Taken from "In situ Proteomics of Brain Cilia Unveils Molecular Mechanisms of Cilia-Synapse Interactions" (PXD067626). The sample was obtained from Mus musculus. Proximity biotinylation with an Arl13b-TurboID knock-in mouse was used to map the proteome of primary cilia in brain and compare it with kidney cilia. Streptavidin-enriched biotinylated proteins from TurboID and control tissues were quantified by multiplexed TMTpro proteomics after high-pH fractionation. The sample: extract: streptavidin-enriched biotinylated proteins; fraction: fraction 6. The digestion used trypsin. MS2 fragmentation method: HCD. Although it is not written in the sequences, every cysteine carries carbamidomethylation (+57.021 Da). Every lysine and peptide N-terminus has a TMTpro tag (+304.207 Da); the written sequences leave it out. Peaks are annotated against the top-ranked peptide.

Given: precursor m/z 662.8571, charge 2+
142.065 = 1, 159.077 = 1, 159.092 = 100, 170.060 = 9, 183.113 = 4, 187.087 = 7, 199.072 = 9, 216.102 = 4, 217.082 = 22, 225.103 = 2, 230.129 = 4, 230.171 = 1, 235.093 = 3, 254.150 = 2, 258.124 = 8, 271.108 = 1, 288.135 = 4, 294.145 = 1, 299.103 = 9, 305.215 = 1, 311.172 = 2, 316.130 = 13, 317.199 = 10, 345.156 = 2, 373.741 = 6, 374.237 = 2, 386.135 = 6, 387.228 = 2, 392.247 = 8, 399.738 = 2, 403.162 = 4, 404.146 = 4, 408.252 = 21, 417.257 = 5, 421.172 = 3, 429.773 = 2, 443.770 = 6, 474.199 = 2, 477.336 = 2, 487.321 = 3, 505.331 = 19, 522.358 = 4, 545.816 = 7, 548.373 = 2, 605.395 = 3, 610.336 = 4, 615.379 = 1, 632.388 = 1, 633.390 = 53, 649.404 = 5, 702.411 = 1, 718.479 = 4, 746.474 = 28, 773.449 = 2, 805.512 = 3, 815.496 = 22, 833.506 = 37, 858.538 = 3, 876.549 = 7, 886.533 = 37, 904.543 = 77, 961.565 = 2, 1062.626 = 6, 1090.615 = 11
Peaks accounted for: 235.093 (y2), 421.172 (y3), 392.247 (b1), 505.331 (b2), 633.390 (b3), 746.474 (b4), 833.506 (b5), 904.543 (b6), 1090.615 (b7), 217.082 (y2-H2O), 403.162 (y3-H2O), 474.199 (y4-H2O), 487.321 (b2-H2O), 615.379 (b3-H2O), 815.496 (b5-H2O), 886.533 (b6-H2O), 477.336 (a2), 605.395 (a3), 718.479 (a4), 805.512 (a5), 876.549 (a6), 1062.626 (a7), 159.077 (internal SA), 230.129 (internal AW-CO), 258.124 (internal AW), 288.135 (internal WE-CO), 316.130 (internal WE), 345.156 (internal SAW), 159.092 (W immonium), 305.215 (whole tag)
First choice: SLQLSAWES
Est. probability: 0.99
Modified residues: only the fixed ones | Formula: C53[13C]7H94N12[15N]2O19 | Mass error: +0.1 ppm | Share of listed intensity explained: 77% | Backbone bonds with an ion: 7 of 8 | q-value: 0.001 | Source protein: MAP7 domain-containing protein 1 (Map7d1, A2AJI0) | Species: Mus musculus | Cleavage: one end was not made by the enzyme